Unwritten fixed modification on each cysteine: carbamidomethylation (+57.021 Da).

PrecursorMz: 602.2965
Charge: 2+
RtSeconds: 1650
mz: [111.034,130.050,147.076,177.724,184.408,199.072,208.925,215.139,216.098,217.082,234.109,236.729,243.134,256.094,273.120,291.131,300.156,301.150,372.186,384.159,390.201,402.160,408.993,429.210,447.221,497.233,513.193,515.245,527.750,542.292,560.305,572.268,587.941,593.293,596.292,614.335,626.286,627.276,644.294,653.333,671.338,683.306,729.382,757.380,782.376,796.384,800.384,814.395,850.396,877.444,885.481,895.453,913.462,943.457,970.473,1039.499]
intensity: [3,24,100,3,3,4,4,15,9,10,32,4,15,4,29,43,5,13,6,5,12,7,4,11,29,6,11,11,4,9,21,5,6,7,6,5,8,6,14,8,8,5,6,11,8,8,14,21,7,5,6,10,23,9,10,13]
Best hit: LEGSQELGVGSQ (99%)
PTMs: none | Error: +0.5 ppm | Share of listed intensity explained: 83% | Bonds covered: 9 of 11 | Neutral mass: 1202.578 Da | Residues whose order the peaks leave open: L1-E2, S4-Q5
Fragment annotation:
y1-NH3: 130.050
y1: 147.076
a2: 215.139
y2-H2O: 216.098
y2-NH3: 217.082
y2: 234.109
b2: 243.134
y3-H2O: 273.120
y3: 291.131
b3: 300.156
int(GVGS): 301.150
y4-H2O: 372.186
y4: 390.201
int(EGSQ): 402.160
y5-H2O: 429.210
y5: 447.221
b5-H2O: 497.233
b5: 515.245
y6-H2O: 542.292
y6: 560.305
precursor-H2O 2+: 593.293
b6-H2O: 626.286
b6: 644.294
y7-H2O: 671.338
a7: 729.382
b7: 757.380
b8-H2O: 796.384
y8-NH3: 800.384
b8: 814.395
b9-H2O: 895.453
b9: 913.462
y10-H2O: 943.457
b10: 970.473
b11-H2O: 1039.499

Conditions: Origin (species): Ferrimicrobium acidiphilum DSM 19497. Sample details: strain: DSM 19497; material: cells. Enzyme: trypsin. Mass spectrometer Orbitrap Fusion, fragmentation HCD.